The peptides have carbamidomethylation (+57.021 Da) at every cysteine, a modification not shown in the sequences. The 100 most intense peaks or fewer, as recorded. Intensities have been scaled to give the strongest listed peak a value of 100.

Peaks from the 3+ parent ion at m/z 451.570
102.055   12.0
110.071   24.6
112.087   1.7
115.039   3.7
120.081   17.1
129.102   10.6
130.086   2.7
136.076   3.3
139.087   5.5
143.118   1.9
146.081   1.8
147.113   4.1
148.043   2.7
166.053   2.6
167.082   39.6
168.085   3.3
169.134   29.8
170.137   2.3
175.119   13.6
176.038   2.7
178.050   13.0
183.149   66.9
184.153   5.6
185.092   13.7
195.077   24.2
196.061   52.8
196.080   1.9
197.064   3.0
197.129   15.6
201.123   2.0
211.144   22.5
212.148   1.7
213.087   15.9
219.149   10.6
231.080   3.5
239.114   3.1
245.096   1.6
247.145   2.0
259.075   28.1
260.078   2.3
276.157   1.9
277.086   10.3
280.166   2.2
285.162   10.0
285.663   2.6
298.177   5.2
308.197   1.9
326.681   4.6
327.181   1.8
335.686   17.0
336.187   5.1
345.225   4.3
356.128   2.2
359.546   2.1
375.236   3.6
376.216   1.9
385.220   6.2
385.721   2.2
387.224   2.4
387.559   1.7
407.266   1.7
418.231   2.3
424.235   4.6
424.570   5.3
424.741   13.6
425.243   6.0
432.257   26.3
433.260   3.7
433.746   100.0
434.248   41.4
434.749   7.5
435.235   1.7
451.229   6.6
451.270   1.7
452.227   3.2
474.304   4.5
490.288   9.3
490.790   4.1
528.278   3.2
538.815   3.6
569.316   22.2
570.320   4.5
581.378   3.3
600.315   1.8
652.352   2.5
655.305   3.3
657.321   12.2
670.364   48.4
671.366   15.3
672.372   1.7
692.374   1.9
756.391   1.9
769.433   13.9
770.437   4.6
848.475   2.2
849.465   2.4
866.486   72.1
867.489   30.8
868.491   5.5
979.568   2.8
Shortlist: {"EM(ox)PLPVTHSAVR": "99%"}
Modified residues: oxidation on M2 | Intensity explained: 73% | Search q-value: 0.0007 | Species: Mus musculus
Labelled peaks:
a1 102.055
imm. H 110.071
imm. R-NH3 112.087
int(PV-CO) 169.134
int(PV-CO) isotope 170.137
y1 175.119
int(PL-CO) 183.149
int(PL-CO) isotope 184.153
int(PV) 197.129
int(VT) 201.123
int(PL) 211.144
int(PL) isotope 212.148
b2-CH4SO 213.087
int(TH) 239.114
int(M(ox)P) 245.096
b2-H2O 259.075
b2-H2O isotope 260.078
y5-H2O++ 276.157
b2 277.086
int(PVT-H2O) 280.166
y5++ 285.162
y5++ isotope 285.663
int(PVT) 298.177
int(PLP) 308.197
y6-H2O++ 326.681
y6-H2O++ isotope 327.181
y6++ 335.686
y6++ isotope 336.187
y3 345.225
b3-H2O 356.128
y10+++ 359.546
y7-H2O++ 376.216
y7++ 385.220
y7++ isotope 385.721
int(PLPV) 407.266
y8-H2O++ 424.741
y8-H2O++ isotope 425.243
y4 432.257
y4 isotope 433.260
y8++ 433.746
y8++ isotope 434.248
y8++ 2nd isotope 434.749
int(PVTH) 435.235
y9++ 490.288
y9++ isotope 490.790
y10++ 538.815
y5 569.316
y5 isotope 570.320
y6-H2O 652.352
y6 670.364
y6 isotope 671.366
y6 2nd isotope 672.372
y7 769.433
y7 isotope 770.437
y8-H2O 848.475
y8-NH3 849.465
y8 866.486
y8 isotope 867.489
y8 2nd isotope 868.491
y9 979.568

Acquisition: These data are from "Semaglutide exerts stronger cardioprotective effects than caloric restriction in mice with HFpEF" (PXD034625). The sample material stems from Mus musculus. The sample: material: blood plasma. Digestion was done with trypsin. Spectra were acquired by HCD fragmentation.